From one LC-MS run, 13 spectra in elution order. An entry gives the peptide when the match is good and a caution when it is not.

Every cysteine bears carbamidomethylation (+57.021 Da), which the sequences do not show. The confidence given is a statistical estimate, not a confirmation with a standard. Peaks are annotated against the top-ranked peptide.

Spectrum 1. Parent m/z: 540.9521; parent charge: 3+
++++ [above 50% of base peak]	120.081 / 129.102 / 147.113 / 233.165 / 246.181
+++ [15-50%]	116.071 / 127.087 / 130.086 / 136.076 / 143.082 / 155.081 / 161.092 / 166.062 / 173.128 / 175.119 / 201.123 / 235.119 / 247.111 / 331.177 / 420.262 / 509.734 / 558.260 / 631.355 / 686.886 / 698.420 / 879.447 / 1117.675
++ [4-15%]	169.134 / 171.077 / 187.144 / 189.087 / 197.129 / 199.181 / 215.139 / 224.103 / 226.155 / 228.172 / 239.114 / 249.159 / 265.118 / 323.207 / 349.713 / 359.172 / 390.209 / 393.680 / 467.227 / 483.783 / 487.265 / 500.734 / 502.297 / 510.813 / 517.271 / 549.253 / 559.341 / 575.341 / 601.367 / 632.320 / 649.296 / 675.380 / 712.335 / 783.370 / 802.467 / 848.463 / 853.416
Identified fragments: none
Suggested sequence: no reliable match

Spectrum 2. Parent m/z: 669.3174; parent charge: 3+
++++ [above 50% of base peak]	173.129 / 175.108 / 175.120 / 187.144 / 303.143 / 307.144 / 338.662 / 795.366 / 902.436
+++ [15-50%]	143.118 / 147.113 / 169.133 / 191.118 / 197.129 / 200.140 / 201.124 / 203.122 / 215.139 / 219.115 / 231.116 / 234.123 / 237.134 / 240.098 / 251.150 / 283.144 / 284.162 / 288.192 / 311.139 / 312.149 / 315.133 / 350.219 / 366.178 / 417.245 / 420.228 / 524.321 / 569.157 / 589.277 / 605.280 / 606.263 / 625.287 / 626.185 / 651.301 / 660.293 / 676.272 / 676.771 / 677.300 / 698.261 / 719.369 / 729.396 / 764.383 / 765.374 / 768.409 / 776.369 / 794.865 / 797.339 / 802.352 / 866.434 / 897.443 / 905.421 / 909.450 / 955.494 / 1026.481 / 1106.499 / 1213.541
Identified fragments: none
Suggested sequence: unassigned

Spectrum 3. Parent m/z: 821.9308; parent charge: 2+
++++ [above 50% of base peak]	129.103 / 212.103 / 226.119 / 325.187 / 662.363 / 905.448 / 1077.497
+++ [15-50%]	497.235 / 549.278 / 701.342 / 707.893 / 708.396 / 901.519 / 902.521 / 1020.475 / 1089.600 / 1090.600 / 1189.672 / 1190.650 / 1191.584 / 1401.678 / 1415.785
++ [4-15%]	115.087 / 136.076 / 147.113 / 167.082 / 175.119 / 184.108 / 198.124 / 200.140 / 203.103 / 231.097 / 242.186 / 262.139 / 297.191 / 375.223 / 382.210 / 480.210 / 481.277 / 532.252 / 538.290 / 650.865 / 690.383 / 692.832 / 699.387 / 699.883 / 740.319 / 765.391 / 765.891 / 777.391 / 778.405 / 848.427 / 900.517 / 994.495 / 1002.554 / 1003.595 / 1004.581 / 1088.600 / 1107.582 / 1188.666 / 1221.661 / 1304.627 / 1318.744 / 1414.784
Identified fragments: none
Suggested sequence: not identified

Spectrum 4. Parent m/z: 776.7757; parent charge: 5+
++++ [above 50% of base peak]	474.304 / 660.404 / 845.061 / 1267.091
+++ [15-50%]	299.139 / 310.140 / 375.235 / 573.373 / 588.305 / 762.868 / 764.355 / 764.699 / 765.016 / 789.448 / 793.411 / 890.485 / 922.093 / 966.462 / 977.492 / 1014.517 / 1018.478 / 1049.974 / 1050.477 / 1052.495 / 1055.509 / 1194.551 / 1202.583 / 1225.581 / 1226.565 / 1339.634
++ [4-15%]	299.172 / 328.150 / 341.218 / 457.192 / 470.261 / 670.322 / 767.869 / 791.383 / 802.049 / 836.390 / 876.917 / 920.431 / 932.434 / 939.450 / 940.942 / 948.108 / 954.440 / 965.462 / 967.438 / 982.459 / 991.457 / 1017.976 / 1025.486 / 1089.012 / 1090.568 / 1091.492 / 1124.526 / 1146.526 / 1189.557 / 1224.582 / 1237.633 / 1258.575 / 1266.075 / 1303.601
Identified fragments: none
Suggested sequence: no confident match

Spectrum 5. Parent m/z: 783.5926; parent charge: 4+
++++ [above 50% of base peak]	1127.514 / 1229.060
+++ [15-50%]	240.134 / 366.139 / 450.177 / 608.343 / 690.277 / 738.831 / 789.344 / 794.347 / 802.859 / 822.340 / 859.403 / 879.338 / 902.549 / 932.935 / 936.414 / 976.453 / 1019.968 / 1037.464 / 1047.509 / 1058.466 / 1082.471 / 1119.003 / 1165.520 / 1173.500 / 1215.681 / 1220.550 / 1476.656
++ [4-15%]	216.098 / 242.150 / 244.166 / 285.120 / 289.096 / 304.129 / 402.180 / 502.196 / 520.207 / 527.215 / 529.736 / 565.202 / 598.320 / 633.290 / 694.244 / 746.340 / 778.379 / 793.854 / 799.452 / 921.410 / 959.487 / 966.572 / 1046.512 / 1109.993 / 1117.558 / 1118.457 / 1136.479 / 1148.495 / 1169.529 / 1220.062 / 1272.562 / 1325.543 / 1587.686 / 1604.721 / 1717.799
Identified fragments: none
Suggested sequence: no reliable match

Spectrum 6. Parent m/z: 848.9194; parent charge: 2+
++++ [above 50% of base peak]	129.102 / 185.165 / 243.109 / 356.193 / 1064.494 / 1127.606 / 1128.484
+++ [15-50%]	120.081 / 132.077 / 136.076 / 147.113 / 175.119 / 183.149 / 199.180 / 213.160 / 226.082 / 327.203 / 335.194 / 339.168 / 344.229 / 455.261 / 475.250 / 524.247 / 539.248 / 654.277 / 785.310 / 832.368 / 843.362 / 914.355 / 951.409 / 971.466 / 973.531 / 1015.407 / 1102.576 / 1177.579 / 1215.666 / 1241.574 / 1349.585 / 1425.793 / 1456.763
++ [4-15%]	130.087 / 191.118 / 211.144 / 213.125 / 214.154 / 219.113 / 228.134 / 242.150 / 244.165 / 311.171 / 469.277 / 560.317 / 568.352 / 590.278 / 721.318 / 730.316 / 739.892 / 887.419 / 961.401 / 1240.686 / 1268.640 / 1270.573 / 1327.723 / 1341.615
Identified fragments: none
Suggested sequence: unidentified

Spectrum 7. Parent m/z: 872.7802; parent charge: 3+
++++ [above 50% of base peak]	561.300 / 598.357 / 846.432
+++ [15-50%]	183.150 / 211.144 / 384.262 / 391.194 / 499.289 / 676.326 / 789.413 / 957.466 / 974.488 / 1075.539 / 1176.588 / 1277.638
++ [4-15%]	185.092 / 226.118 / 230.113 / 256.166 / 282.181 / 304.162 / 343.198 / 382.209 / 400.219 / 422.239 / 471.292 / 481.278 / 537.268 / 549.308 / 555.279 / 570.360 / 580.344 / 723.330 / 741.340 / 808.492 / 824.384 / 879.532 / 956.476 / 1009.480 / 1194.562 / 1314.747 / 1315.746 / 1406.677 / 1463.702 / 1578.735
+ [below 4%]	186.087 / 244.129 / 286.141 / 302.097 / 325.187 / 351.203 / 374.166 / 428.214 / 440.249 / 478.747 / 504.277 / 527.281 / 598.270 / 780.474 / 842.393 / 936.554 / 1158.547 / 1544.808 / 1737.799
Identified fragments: none
Suggested sequence: unknown

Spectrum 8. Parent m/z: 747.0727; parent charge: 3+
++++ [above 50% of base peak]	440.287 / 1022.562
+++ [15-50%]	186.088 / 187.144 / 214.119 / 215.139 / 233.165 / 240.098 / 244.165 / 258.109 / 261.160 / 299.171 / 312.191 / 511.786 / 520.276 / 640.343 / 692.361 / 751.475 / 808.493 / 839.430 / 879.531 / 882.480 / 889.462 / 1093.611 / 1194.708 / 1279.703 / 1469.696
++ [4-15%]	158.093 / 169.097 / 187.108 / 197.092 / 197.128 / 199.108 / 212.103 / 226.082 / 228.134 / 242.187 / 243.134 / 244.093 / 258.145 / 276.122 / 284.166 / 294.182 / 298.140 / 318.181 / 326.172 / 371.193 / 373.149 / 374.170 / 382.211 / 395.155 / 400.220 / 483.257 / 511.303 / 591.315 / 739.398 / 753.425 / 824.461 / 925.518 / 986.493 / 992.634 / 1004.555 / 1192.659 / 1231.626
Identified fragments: none
Suggested sequence: unknown

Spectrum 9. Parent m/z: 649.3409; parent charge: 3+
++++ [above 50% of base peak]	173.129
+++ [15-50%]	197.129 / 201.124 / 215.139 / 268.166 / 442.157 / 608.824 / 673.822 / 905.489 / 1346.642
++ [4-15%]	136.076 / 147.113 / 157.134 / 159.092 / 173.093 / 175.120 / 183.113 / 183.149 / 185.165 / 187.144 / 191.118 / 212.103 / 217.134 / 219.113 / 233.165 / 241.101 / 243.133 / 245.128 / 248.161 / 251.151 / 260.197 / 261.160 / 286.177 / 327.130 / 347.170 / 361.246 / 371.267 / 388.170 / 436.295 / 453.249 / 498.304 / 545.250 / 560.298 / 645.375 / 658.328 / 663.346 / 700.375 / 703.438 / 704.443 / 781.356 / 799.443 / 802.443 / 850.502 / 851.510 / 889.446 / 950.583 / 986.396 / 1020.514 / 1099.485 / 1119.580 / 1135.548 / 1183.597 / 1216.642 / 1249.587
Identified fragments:
| m/z | ion |
|---|---|
| 147.113 | y1 |
| 248.161 | y2 |
| 361.246 | y3 |
| 498.304 | y4 |
| 645.375 | y5 |
| 905.489 | y7 |
| 453.249 | y7++ |
| 1020.514 | y8 |
| 1135.548 | y9 |
| 1249.587 | y10 |
| 1346.642 | y11 |
| 673.822 | y11++ |
| 201.124 | b2 |
| 183.113 | b2-H2O |
| 1119.580 | b11-H2O |
| 173.129 | a2 |
| 173.093 | internal TA |
| 187.144 | internal LT-CO |
| 197.129 | internal LT-H2O |
| 212.103 | internal PN |
| 215.139 | internal LT |
| 251.151 | internal HI |
| 268.166 | internal LTA-H2O |
| 286.177 | internal LTA |
| 327.130 | internal PND |
| 442.157 | internal PNDD |
| 545.250 | internal PYFH |
| 136.076 | immonium Y |
Suggested sequence: SILTAIPNDDPYFHITK as its M+1 isotope (0.90)
Molecular formula: C90H137N21O27; Monoisotopic mass: 1943.9993 Da

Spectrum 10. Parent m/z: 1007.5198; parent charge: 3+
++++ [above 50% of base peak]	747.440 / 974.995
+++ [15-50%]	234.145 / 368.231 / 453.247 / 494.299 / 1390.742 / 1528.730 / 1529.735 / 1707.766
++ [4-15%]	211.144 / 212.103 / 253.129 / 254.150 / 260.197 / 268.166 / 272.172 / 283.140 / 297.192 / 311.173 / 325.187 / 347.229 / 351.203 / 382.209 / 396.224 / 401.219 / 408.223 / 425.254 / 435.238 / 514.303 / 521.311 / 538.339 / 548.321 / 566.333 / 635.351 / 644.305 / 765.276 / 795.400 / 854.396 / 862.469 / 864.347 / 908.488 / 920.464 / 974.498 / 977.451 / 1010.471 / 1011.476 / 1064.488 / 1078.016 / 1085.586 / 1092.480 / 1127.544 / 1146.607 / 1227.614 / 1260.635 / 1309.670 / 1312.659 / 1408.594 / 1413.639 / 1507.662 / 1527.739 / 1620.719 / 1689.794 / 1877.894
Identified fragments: none
Suggested sequence: unidentified

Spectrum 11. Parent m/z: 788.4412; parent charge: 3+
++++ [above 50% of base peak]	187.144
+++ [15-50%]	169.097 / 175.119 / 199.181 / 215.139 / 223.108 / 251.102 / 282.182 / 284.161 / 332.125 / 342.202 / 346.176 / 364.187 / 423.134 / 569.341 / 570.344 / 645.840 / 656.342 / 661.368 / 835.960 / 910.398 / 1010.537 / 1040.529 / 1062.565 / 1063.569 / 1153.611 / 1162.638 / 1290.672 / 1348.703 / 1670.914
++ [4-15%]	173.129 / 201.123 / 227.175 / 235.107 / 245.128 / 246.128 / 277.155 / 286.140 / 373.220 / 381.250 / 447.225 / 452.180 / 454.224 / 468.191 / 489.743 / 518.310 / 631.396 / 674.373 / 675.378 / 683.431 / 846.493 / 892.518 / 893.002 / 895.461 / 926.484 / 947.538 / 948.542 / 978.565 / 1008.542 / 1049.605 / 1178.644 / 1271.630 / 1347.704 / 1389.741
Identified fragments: none
Suggested sequence: unassigned

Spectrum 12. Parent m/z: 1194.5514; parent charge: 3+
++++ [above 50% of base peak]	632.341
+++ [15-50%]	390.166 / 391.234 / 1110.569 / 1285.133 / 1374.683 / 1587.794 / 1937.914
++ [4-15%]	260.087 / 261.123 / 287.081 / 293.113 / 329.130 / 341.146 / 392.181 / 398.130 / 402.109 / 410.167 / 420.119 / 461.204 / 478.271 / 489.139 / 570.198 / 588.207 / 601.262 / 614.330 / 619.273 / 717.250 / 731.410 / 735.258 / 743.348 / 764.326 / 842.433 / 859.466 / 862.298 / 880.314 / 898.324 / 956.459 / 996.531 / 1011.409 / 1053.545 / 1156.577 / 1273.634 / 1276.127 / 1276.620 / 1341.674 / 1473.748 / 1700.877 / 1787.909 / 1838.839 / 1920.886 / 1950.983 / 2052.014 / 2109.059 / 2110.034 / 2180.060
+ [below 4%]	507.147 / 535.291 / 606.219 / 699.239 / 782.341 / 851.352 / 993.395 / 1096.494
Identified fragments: none
Suggested sequence: no reliable match

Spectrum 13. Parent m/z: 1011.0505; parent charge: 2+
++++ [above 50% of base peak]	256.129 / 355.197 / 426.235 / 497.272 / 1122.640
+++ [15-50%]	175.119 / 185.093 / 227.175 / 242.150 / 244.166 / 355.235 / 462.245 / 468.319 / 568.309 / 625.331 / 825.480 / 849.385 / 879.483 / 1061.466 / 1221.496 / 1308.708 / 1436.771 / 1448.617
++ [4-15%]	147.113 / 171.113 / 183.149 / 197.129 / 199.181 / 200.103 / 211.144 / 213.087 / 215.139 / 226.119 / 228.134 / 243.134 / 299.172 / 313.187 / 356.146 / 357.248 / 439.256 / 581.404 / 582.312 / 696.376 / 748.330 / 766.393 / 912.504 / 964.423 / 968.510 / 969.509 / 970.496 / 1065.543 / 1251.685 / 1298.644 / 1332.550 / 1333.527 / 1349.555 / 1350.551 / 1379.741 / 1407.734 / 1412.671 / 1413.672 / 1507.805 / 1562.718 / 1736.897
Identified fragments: none
Suggested sequence: unidentified

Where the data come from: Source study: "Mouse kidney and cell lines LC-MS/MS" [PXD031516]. Sample origin: Mus musculus. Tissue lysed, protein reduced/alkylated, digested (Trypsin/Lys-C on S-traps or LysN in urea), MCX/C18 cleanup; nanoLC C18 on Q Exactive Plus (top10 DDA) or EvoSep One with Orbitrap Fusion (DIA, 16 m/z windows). Sample details: genotype: wild type. Proteolysis was carried out with trypsin. The method of fragmentation was HCD.